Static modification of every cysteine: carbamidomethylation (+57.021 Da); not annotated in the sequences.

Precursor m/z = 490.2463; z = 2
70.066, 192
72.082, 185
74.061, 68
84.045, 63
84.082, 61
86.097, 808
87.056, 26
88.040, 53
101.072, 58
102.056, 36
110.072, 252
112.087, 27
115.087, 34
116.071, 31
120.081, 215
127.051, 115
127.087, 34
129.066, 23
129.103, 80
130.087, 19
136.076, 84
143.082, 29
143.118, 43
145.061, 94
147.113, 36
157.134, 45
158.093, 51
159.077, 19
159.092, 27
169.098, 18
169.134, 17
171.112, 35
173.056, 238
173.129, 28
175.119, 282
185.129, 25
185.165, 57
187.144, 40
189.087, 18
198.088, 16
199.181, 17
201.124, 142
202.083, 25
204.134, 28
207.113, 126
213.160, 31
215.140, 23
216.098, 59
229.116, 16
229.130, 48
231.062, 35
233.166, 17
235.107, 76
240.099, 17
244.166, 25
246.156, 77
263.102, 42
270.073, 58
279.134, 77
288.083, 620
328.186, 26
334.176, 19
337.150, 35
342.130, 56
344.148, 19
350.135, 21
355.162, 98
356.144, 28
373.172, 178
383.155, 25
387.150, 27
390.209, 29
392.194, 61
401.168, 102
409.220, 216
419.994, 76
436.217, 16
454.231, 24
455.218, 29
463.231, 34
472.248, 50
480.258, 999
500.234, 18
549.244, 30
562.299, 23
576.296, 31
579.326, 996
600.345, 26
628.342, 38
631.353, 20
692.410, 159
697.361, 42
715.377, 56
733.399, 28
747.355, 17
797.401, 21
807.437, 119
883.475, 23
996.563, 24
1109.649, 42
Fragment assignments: 175.119 y1 +R | 246.156 y2 +A | 409.220 y3 +Y | 480.258 y4 +A | 579.326 y5 +V | 692.410 y6 +L | 807.437 y7 +D | 173.056 b2 +GD | 288.083 b3 +D | 401.168 b4 +L | 500.234 b5 +V | 158.093 y1-NH3 | 229.130 y2-NH3 | 392.194 y3-NH3 | 463.231 y4-NH3 | 562.299 y5-NH3 | 270.073 b3-H2O | 383.155 b4-H2O | 145.061 a2 | 373.172 a4 | 143.118 internal VA-CO | 171.112 internal VA | 185.165 internal LV-CO | 201.124 internal DL-CO | 207.113 internal AY-CO | 213.160 internal LV | 229.116 internal DL | 231.062 internal DD | 235.107 internal AY | 328.186 internal DLV | 334.176 internal VAY | 344.148 internal DDL | 72.082 Imm-V | 86.097 Imm-L/I | 88.040 Imm-D | 112.087 Imm-R-NH3 | 136.076 Imm-Y
Assignment: GDDLVAYAR
Certainty: 99%
Calculated monoisotopic mass: 978.4771 Da | Intensity explained: 69% | Bond coverage: 7 of 8 | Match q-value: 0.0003 | Protein's organism: Enterobacter cloacae | Observed mass: 978.478 Da | Order not shown by the fragments: G1-D2

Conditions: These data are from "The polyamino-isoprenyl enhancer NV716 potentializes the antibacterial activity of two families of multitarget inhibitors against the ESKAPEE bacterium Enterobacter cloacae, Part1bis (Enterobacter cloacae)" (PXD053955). Species of origin: Enterobacter cloacae. Sample conditions: strain: ATCC 23355; material: cell lysate; extract: streptavidin enrichment of click-labelled proteins. Proteolysis was carried out with trypsin. Measured on Q Exactive Plus. The peak lists were processed by MaxQuant, which moves fragments of known charge to their 1+ m/z.